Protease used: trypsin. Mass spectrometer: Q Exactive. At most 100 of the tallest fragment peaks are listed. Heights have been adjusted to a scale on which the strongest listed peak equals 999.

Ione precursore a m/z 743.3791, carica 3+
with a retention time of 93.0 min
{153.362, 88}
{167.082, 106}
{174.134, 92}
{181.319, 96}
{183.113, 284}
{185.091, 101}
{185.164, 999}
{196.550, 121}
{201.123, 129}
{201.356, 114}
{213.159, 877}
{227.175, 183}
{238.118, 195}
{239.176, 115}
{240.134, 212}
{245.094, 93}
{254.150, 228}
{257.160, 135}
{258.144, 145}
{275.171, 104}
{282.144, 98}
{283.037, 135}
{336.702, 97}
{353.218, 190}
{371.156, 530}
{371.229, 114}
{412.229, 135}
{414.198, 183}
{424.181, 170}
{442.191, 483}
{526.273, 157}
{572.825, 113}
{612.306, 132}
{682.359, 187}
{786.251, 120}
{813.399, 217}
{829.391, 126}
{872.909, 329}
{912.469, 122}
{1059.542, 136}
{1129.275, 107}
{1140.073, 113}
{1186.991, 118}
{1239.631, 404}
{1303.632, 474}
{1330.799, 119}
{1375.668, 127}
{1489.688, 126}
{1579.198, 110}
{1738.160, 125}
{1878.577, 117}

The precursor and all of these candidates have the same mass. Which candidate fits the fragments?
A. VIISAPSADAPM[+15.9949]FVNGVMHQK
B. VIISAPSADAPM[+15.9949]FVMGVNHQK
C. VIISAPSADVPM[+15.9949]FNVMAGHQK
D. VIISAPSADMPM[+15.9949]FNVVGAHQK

Candidate B, VIISAPSADAPM[+15.9949]FVMGVNHQK. Matching the b and y ions to the spectrum gives 9 for A, 11 for B, 5 for C and 5 for D.

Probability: 98%
Assigned peaks: a2 = 185.164; b2 = 213.159; y2-H2O = 257.160; y2-NH3 = 258.144; y2 = 275.171; int(PSAD) = 371.156; y3 = 412.229; int(PSADA) = 442.191; y4 = 526.273; y6 = 682.359; y7 = 813.399; y16^2+ = 872.909; y8 = 912.469; y9 = 1059.542; y11-CH4SO = 1239.631; y11 = 1303.632; y13 = 1489.688